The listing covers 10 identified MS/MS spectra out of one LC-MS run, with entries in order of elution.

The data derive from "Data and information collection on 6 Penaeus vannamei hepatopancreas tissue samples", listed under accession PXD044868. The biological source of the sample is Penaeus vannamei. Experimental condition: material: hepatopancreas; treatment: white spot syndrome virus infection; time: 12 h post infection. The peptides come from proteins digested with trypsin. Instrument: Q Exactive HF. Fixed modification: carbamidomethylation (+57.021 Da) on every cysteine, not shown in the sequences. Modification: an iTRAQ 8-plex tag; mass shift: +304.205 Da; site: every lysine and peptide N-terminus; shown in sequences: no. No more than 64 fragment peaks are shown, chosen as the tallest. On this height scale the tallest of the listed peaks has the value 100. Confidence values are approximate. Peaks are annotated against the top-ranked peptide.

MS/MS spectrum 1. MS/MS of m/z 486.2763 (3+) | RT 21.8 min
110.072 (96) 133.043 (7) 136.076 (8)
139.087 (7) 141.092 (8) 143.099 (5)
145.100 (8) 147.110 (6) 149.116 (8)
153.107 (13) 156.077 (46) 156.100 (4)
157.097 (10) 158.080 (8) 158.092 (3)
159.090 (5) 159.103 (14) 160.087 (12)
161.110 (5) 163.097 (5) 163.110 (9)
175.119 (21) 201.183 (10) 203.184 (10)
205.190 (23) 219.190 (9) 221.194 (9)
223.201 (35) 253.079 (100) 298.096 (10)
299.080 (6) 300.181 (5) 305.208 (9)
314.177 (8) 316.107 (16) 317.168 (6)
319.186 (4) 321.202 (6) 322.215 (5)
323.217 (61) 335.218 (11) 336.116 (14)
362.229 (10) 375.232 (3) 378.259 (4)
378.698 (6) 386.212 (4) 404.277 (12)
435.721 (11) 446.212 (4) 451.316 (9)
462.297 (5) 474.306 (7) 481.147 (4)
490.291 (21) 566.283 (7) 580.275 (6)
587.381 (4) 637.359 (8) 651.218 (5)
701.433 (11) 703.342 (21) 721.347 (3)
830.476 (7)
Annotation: 175.119 = y1; 375.232 = y3; 474.306 = y4; 587.381 = y5; 701.433 = y6; 830.476 = y7; 362.229 = b1; 490.291 = b2; 314.177 = b3++; 378.698 = b4++; 435.721 = b5++; 158.092 = y1-NH3; 462.297 = a2; 110.072 = imm H
Rank 1: GQHENIVTVR
Match confidence: very strong, 99%

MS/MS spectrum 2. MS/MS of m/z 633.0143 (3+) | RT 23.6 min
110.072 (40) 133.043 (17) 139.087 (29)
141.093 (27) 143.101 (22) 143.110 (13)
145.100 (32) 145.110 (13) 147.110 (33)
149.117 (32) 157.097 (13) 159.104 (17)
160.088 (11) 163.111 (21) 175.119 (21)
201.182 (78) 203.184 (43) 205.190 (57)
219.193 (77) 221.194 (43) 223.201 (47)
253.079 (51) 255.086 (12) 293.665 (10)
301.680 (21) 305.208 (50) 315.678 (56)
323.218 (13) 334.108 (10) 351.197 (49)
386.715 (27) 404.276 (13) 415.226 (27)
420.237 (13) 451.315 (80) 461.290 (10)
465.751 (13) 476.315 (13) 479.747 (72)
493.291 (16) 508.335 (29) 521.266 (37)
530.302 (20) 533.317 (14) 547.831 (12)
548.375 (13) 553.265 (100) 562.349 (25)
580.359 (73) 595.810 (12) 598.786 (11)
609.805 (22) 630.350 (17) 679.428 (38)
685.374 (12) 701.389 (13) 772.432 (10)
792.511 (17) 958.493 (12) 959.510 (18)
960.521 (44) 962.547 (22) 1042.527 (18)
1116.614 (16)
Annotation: 451.315 = y1; 580.359 = y2; 679.428 = y3; 792.511 = y4; 493.291 = b2; 630.350 = b3; 315.678 = b3++; 701.389 = b4; 351.197 = b4++; 386.715 = b5++; 415.226 = b6++; 958.493 = b7; 479.747 = b7++; 553.265 = b8++; 609.805 = b9++; 562.349 = y2-H2O; 334.108 = int GEM(ox); 110.072 = imm H
Rank 1: STHAAGEM(ox)LVEK
Match confidence: very strong, 99%

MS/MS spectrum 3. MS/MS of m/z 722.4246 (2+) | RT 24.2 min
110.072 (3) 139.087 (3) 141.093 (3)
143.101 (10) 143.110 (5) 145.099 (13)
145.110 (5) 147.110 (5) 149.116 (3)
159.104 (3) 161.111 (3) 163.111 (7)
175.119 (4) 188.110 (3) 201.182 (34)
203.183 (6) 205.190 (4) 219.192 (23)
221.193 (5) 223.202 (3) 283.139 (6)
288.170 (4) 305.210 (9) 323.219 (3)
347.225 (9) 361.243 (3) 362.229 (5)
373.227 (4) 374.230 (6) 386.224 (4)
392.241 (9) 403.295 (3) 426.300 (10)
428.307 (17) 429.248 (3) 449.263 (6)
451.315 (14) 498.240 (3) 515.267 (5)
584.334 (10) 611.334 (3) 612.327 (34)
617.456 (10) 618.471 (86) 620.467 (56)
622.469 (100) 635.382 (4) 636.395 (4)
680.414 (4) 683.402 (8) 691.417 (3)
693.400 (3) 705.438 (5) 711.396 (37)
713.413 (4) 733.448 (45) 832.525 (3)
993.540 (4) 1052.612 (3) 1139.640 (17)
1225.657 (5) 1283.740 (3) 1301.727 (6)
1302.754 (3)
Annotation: 451.315 = y1; 636.395 = y3; 733.448 = y4; 832.525 = y5; 1052.612 = y7; 392.241 = b1; 449.263 = b2; 612.327 = b3; 711.396 = b4; 993.540 = b7; 584.334 = a3; 683.402 = a4; 713.413 = precursor-H2O++; 283.139 = int PGQ; 305.210 = intact tag
Rank 1: SGYVPGQK
Match confidence: very strong, 99%

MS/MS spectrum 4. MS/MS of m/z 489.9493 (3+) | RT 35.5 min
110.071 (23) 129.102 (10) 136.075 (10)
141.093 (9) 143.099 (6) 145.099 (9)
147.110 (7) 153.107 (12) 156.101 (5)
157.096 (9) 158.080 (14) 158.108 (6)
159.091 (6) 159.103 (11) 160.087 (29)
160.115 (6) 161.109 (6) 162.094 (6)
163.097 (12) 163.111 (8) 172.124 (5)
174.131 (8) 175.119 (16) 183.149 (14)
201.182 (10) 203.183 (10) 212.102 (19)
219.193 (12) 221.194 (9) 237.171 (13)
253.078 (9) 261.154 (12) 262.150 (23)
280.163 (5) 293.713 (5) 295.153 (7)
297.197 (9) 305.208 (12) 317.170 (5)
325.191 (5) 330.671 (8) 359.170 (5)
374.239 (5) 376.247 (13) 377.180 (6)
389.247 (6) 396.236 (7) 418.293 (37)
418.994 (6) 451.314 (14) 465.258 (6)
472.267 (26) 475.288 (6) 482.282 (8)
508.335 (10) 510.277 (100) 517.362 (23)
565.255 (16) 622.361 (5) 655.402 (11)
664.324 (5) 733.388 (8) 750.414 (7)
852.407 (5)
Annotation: 175.119 = y1; 262.150 = y2; 377.180 = y3; 565.255 = y5; 664.324 = y6; 852.407 = y8; 418.293 = b1; 517.362 = b2; 359.170 = y3-H2O
Rank 1: LVVSTVTSDSR
Match confidence: very strong, 99%

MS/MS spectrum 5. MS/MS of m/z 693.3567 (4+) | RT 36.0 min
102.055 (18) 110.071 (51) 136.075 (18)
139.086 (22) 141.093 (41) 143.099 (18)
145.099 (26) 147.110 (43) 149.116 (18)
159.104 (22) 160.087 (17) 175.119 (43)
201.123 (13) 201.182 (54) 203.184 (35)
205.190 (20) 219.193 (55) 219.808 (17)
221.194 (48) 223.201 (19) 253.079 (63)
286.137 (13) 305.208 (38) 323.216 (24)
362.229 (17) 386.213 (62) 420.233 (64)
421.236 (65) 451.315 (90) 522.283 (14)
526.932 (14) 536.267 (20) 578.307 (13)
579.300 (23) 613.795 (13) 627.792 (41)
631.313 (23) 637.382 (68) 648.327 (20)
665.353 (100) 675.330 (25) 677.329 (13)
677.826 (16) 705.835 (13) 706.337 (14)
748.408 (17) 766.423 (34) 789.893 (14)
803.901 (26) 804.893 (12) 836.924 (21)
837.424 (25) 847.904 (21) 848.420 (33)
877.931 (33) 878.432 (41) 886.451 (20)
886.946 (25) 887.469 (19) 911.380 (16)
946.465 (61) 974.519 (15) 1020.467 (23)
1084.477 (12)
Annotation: 451.315 = y1; 637.382 = y3; 766.423 = y4; 665.353 = y16+++; 362.229 = b1; 1020.467 = b6; 627.792 = b8++; 677.329 = b9++; 705.835 = b10++; 803.901 = b12++; 536.267 = b12+++; 946.465 = b15++; 631.313 = b15+++; 748.408 = y4-H2O; 286.137 = int IGD; 102.055 = imm E; 110.071 = imm H; 136.075 = imm Y; 677.826 = b9++ M+1; 706.337 = b10++ M+1
Rank 1: GHYDNEPHVGPVIGDIEGEK
Match confidence: very strong, 99%

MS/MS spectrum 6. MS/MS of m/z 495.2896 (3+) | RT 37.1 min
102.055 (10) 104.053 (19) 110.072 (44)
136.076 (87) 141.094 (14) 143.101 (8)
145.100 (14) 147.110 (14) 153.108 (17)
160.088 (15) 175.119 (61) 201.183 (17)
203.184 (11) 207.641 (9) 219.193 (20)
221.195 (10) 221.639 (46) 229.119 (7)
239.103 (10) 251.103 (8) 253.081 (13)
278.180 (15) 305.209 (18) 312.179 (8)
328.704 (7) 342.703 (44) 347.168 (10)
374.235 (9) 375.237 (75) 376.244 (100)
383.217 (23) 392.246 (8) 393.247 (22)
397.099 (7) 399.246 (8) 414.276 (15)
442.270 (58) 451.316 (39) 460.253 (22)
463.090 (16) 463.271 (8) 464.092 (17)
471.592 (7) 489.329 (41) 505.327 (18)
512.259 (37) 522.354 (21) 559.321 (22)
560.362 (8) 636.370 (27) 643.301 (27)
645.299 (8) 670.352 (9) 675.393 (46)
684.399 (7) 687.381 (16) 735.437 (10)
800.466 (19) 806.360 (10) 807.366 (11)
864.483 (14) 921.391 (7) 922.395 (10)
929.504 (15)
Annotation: 175.119 = y1; 347.168 = y3; 460.253 = y4; 559.321 = y5; 687.381 = y6; 800.466 = y7; 929.504 = y8; 442.270 = b1; 221.639 = b1++; 278.180 = b2++; 684.399 = b3; 342.703 = b3++; 399.246 = b4++; 463.271 = b5++; 670.352 = y6-NH3; 414.276 = a1; 102.055 = imm E; 110.072 = imm H
Rank 1: HIELQVLGDR
Match confidence: very strong, 99%

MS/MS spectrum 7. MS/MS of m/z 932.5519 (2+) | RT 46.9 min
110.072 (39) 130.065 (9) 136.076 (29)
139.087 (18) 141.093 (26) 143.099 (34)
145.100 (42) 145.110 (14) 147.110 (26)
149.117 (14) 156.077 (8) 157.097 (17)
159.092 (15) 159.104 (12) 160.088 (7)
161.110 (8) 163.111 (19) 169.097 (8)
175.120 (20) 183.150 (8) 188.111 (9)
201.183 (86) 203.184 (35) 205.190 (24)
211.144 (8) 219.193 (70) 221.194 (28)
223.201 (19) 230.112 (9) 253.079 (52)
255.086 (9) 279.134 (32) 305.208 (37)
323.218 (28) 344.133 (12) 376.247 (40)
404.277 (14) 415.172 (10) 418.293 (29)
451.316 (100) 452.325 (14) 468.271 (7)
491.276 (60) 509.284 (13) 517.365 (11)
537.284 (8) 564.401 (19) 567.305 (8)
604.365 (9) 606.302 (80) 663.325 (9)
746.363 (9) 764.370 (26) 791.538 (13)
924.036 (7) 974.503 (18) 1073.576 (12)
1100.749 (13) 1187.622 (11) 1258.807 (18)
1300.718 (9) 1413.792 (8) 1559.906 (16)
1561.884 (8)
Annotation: 451.316 = y1; 564.401 = y2; 791.538 = y4; 1100.749 = y7; 1258.807 = y9; 376.247 = b1; 491.276 = b2; 606.302 = b3; 663.325 = b4; 764.370 = b5; 974.503 = b7; 1073.576 = b8; 1187.622 = b9; 1300.718 = b10; 1413.792 = b11; 746.363 = b5-H2O; 924.036 = precursor-NH3++
Rank 1: ADDGTPLVNLIK
Match confidence: very strong, 99%

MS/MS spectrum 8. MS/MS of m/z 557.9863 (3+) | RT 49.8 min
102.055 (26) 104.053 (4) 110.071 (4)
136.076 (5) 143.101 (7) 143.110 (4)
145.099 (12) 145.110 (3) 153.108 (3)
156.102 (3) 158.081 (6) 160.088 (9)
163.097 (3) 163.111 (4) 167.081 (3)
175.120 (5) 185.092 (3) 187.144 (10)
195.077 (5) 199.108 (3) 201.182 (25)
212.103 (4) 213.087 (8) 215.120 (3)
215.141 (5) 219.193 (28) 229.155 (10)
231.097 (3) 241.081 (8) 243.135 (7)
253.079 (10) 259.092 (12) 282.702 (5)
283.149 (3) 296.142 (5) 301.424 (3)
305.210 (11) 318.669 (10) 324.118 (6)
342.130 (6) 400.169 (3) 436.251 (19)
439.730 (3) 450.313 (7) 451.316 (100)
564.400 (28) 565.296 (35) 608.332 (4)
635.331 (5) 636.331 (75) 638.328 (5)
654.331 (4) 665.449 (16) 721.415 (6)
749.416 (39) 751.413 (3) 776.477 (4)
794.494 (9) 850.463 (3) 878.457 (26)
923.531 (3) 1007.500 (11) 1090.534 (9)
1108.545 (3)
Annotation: 451.316 = y1; 564.400 = y2; 282.702 = y2++; 665.449 = y3; 794.494 = y4; 923.531 = y5; 436.251 = b1; 565.296 = b2; 636.331 = b3; 749.416 = b4; 878.457 = b5; 1007.500 = b6; 1108.545 = b7; 776.477 = y4-H2O; 1090.534 = b7-H2O; 608.332 = a3; 721.415 = a4; 850.463 = a5; 187.144 = int TL-CO; 213.087 = int ET-H2O; 215.141 = int TL; 231.097 = int ET; 241.081 = int EE-H2O; 243.135 = int LE; 259.092 = int EE; 102.055 = imm E; 104.053 = imm M; 305.210 = intact tag
Rank 1: MEALEETLK
Match confidence: very strong, 99%

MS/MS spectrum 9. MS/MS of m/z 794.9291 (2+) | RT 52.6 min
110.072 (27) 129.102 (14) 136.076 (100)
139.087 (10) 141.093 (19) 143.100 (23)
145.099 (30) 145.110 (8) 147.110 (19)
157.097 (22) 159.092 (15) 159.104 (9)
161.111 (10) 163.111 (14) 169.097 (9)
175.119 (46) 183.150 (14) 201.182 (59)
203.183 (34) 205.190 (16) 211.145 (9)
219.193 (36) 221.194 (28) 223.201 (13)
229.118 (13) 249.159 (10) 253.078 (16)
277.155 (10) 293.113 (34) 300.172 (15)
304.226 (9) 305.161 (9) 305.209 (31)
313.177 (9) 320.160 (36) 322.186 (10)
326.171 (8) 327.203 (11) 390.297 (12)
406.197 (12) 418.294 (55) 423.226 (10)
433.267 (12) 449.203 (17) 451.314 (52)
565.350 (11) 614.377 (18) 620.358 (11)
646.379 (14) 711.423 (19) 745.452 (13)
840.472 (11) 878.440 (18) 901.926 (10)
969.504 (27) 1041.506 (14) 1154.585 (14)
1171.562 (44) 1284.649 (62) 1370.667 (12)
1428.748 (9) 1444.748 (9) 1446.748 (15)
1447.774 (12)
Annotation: 175.119 = y1; 322.186 = y2; 711.423 = y5; 840.472 = y6; 969.504 = y7; 1171.562 = y9; 418.294 = b1; 620.358 = b3; 878.440 = b5; 1041.506 = b6; 1154.585 = b7; 305.161 = y2-NH3; 390.297 = a1; 406.197 = int EYL; 136.076 = imm Y
Rank 1: LSDEEYLIFR
Match confidence: very strong, 99%

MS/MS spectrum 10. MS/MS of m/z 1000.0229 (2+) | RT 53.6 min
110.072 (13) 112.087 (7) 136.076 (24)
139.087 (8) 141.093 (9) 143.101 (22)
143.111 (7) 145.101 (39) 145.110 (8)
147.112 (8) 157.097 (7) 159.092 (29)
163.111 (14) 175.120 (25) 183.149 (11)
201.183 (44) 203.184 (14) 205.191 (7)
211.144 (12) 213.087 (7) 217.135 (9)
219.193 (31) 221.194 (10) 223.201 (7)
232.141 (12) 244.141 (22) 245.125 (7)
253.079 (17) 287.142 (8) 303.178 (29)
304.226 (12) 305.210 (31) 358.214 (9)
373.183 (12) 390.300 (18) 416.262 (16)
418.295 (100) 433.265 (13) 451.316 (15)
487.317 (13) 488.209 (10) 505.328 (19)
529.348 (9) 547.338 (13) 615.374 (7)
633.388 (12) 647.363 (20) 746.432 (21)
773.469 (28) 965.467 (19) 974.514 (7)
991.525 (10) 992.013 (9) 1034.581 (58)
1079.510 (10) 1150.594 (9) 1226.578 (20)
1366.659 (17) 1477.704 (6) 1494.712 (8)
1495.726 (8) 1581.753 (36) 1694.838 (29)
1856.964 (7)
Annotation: 175.120 = y1; 232.141 = y2; 303.178 = y3; 416.262 = y4; 529.348 = y5; 773.469 = y7; 1034.581 = y10; 1366.659 = y13; 1494.712 = y14; 1581.753 = y15; 418.295 = b1; 505.328 = b2; 633.388 = b3; 965.467 = b6; 1079.510 = b8; 1226.578 = b9; 1477.704 = y14-NH3; 487.317 = b2-H2O; 615.374 = b3-H2O; 390.300 = a1; 358.214 = int PFL; 112.087 = imm R-NH3; 1495.726 = y14 M+1
Rank 1: LSQGCDGGFPFLIAGR
Match confidence: very strong, 99%